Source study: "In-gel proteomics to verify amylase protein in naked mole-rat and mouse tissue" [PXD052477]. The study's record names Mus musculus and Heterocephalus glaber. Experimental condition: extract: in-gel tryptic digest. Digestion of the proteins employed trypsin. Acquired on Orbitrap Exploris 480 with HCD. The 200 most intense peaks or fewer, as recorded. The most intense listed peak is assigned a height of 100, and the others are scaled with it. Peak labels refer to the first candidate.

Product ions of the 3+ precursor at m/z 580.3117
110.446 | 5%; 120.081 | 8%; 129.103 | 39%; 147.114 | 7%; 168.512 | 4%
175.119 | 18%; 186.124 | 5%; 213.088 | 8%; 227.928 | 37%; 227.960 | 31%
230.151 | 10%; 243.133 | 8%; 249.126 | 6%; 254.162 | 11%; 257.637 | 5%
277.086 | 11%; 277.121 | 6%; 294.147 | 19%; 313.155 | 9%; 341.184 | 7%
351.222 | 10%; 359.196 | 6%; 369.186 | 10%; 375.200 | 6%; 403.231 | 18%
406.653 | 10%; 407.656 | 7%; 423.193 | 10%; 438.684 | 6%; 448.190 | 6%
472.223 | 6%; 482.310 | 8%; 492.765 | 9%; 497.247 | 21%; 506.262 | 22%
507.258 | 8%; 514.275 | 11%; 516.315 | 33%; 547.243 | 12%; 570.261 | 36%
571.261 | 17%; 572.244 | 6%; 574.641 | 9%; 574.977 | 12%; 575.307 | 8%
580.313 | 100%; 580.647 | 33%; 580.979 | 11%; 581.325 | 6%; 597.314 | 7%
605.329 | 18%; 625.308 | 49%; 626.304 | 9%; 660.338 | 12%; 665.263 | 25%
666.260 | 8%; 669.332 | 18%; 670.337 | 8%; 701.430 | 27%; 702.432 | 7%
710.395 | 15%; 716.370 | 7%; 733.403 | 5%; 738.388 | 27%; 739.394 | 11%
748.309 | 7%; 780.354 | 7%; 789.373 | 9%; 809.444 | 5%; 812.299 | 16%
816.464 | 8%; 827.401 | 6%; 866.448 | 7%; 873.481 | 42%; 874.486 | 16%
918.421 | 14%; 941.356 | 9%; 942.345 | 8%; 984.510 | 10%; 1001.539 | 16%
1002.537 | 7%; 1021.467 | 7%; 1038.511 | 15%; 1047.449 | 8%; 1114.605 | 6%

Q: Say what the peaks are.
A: 175.119 [y1]; 186.124 [internal-GK]; 213.088 [internal-PD]; 249.126 [b4 2+]; 254.162 [b2]; 313.155 [b5 2+]; 351.222 [y6 2+]; 369.186 [b3]; 403.231 [y3]; 492.765 [y9-NH3 2+]; 497.247 [b4]; 516.315 [y4]; 574.641 [p-NH3 3+]; 574.977 [p-NH3 3+ 13C]; 575.307 [p-NH3 3+ 13C2]; 580.313 [p 3+]; 580.647 [p 3+ 13C]; 580.979 [p 3+ 13C2]; 597.314 [a5]; 625.308 [b5]; 660.338 [b12-NH3 2+]; 701.430 [y6]; 702.432 [y6 13C]; 710.395 [a6]; 738.388 [b6]; 739.394 [b6 13C]; 816.464 [y7]; 866.448 [b7]; 873.481 [y8]; 874.486 [y8 13C]; 984.510 [y9-NH3]; 1001.539 [y9]; 1002.537 [y9 13C]; 1021.467 [b9-NH3]; 1038.511 [b9]; 1114.605 [y10]

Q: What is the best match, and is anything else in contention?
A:
* RPDQQLQGDGKLIDR (high, 99%)

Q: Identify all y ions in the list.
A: y1, y3, y4, y6, y7, y8, y9 and y10.

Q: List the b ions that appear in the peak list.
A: b2, b3, b4, b5, b6, b7 and b9.

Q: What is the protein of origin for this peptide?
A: SERPINE1 mRNA-binding protein 1 (Serbp1, Q9CY58, Mus musculus), residues 112 to 126.

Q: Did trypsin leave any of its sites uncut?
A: After K11; 1 in total.